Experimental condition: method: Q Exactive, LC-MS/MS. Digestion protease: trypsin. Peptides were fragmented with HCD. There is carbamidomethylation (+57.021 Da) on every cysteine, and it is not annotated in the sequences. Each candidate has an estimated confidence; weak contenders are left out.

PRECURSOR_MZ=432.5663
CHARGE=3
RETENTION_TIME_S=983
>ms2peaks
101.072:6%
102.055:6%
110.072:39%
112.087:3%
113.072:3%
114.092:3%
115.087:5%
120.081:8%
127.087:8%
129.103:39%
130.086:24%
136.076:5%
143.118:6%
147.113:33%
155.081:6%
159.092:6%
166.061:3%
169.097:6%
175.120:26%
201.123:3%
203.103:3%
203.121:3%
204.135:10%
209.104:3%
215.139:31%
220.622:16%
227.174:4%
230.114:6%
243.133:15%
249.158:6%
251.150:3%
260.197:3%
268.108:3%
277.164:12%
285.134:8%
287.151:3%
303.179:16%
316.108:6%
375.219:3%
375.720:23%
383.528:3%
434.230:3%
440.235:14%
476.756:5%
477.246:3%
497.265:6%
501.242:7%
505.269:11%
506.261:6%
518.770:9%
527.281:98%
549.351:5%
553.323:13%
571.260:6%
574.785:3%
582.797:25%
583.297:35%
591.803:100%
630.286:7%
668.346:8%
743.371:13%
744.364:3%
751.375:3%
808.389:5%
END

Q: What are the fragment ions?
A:
  591.803 y9^2
  527.281 y8^2
  110.072 imm. H
  583.297 y9-17^2
  215.139 a2
  175.120 y1
  582.797 y9-18^2
  303.179 y2
  220.622 y3^2
  243.133 b2
  440.235 y3
  553.323 y4
  743.371 b6
  277.164 y4^2
  518.770 y8-17^2
  668.346 y5
  501.242 internal TQRD
  102.055 imm. E
  101.072 imm. Q
  230.114 internal TQ
  497.265 b8^2
  476.756 y7^2
  251.150 internal IH
  112.087 imm. R-17

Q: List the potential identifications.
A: IETQRDIHQR
Match probability: 0.99

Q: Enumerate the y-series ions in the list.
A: y1, y2, y3, y4, y5, y7, y8 and y9.

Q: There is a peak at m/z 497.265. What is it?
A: For m/z 497.265, the assignment is b8^2: the first 8 residues (IETQRDIH), charge 2+.